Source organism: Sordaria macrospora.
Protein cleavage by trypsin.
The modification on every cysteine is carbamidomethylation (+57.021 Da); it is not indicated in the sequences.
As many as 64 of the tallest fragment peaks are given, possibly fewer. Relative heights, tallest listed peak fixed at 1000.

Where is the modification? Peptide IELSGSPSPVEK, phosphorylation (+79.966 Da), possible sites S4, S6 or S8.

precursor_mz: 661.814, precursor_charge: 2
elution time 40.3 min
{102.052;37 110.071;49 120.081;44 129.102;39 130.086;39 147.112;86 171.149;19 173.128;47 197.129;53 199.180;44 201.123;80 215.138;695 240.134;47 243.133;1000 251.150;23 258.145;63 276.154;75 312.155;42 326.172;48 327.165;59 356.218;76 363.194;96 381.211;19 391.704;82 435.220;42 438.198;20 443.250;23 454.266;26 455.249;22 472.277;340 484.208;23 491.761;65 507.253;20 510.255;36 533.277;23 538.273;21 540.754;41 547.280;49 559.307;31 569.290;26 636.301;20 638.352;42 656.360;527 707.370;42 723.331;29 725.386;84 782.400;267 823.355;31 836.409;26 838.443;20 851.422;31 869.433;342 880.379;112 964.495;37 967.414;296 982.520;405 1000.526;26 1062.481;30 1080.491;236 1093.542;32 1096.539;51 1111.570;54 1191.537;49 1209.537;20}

With the modification on S6 there is a fit to b4 at 443.250, y7 at 823.355 and y8 at 880.379; with it on S4 there is not. The site that agrees with y5 at 559.307 and y6 at 656.360 is S6 and not S8. S6 bears the modification, and the peptide is IELSGS[+79.9663]PSPVEK.

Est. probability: 99%
Peak identities:
| m/z | ion |
|---|---|
| 129.102 | y1-H2O |
| 130.086 | y1-NH3 |
| 147.112 | y1 |
| 173.128 | int LS-CO |
| 197.129 | int PV |
| 201.123 | int LS |
| 215.138 | a2 |
| 243.133 | b2 |
| 258.145 | y2-H2O |
| 276.154 | y2 |
| 326.172 | int PVE |
| 356.218 | b3 |
| 363.194 | y7-H3PO4^2 |
| 381.211 | int PSPV |
| 391.704 | y8-H3PO4^2 |
| 435.220 | y9-H3PO4^2 |
| 443.250 | b4 |
| 454.266 | y4-H2O |
| 455.249 | y4-NH3 |
| 472.277 | y4 |
| 484.208 | y9^2 |
| 491.761 | y10-H3PO4^2 |
| 510.255 | int PSPVE |
| 540.754 | y10^2 |
| 559.307 | y5 |
| 569.290 | b6-H3PO4 |
| 638.352 | y6-H2O |
| 656.360 | y6 |
| 725.386 | y7-H3PO4 |
| 782.400 | y8-H3PO4 |
| 823.355 | y7 |
| 869.433 | y9-H3PO4 |
| 880.379 | y8 |
| 967.414 | y9 |
| 982.520 | y10-H3PO4 |
| 1062.481 | y10-H2O |
| 1080.491 | y10 |
| 1111.570 | y11-H3PO4 |
| 1191.537 | y11-H2O |
| 1209.537 | y11 |